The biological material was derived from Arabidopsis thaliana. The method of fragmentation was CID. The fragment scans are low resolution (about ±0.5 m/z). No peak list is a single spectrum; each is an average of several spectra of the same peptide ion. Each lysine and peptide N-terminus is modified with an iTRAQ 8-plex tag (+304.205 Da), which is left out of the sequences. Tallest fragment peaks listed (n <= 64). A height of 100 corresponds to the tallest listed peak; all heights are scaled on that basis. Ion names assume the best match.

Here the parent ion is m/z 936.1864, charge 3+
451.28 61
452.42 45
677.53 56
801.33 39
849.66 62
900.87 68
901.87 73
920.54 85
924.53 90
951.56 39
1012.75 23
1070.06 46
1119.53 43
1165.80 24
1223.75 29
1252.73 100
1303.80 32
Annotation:
y1 +K: 451.28
y3 +LL: 677.53
y5 +GD: 849.66
y9: 1303.80
b6: 951.56
b9 +STI: 1252.73
Sequence: FITDVASTINHDPEIGDLLK
Confidence: strong, 90%
Theoretical neutral mass: 2805.5374 Da
Share of listed intensity explained: 38%
Order not shown by the fragments: F1-A6, S7-I9, N10-H11, D12-I15, G16-D17